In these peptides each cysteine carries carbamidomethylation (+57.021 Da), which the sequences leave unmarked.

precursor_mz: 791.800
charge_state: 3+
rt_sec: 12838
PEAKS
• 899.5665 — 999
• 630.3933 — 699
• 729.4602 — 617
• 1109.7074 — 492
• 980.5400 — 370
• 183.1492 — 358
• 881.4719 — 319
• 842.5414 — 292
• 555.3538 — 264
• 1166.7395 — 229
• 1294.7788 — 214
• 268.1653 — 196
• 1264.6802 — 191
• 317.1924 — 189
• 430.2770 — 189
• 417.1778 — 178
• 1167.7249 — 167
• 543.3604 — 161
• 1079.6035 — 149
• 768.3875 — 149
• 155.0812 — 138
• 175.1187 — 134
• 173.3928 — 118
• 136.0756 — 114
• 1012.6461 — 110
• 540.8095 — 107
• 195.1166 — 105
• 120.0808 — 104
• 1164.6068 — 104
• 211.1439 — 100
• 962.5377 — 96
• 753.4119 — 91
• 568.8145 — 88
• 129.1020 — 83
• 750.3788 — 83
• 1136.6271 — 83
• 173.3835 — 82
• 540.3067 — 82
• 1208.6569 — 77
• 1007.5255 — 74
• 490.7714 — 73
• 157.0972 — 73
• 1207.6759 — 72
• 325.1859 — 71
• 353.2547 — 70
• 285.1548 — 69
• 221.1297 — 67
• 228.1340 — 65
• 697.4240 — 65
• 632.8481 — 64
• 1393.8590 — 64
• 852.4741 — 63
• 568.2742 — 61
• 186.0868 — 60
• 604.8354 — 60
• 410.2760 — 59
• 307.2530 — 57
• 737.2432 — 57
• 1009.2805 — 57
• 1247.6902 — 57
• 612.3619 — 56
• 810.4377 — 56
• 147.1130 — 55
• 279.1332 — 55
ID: AGVGPETGVLVVGAGPIGLVSLLAAR
Assignment confidence: 0.99
Next best: none found
Modifications: none; Chemical formula: C107H185N29O31; Theoretical neutral mass: 2372.3791 Da; Bond coverage: 18 of 25; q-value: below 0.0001; Neutral mass: 2372.378 Da
Fragment assignments: 129.1020 = int GV-CO | 155.0812 = int GP | 157.0972 = int GV | 175.1187 = y1 | 183.1492 = int PI-CO | 186.0868 = int GAG | 211.1439 = int PI | 228.1340 = b3 | 268.1653 = int GPI | 285.1548 = b4 | 317.1924 = y3 | 325.1859 = int GPIG | 430.2770 = y4 | 543.3604 = y5 | 555.3538 = y11++ | 630.3933 = y6 | 697.4240 = y15++ | 729.4602 = y7 | 750.3788 = b9-H2O | 768.3875 = b9 | 842.5414 = y8 | 881.4719 = b10 | 899.5665 = y9 | 962.5377 = b11-H2O | 980.5400 = b11 | 1012.6461 = y10 | 1079.6035 = b12 | 1109.7074 = y11 | 1136.6271 = b13 | 1207.6759 = b14 | 1264.6802 = b15 | 1294.7788 = y14 | 1393.8590 = y15

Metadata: Label-free metaproteomics of stool microbes from healthy volunteers and ulcerative colitis patients, run in parallel with 16S rRNA sequencing, to find proteins differing between the groups. A subset of samples was also enriched with a biotinylated fluorophosphonate probe to profile active serine hydrolases. The sample: organism: human gut microbiota; material: fecal microbes (stool). The protease used was trypsin. Precursors were fragmented using HCD; instrument: Orbitrap Fusion.